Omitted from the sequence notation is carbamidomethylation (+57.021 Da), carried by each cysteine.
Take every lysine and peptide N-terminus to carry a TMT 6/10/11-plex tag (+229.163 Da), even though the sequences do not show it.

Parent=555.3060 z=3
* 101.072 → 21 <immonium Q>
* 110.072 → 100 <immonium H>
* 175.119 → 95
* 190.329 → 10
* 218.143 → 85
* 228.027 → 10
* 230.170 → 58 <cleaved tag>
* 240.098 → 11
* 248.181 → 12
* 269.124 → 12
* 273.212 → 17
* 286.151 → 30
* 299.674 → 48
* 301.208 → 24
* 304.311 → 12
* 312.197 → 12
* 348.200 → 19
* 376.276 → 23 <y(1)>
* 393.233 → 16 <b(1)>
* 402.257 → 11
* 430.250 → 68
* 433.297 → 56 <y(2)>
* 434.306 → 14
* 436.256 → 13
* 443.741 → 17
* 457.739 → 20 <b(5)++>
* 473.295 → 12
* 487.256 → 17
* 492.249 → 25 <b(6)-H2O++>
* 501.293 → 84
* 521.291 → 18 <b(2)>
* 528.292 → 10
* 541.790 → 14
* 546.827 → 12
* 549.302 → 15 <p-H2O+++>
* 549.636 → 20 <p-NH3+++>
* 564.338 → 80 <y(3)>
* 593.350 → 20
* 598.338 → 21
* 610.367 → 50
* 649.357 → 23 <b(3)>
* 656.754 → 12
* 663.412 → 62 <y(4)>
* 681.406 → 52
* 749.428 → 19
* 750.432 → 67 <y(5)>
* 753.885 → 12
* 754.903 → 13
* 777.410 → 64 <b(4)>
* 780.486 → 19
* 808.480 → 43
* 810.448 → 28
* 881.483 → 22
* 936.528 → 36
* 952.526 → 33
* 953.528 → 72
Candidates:
  YQQQHSVMGK [99%]
Modifications: only the fixed ones; Molecular formula: C67[13C]8H120N18[15N]2O20S; Calculated monoisotopic mass: 1662.8918 Da; Error: +2.7 ppm; Backbone bonds with an ion: 9 of 9; Neutral mass: 1662.896 Da
Probably co-isolated: AEAPPLQR (2+, m/z 555.83): y(1) = 175.119, b(2) = 430.250, b(4) = 598.338, y(5) = 610.367, y(6) = 681.406, b(6) = 808.480, y(7) = 810.448

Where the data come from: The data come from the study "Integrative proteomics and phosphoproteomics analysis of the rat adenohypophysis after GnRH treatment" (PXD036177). This sample is of Rattus norvegicus origin. Experimental condition: material: adenohypophysis; multiplexed conditions: negative control and GnRH (gonadorelin) treated. Proteins were digested with trypsin. The fragmentation method was HCD, and the measurements were made on Q Exactive HF.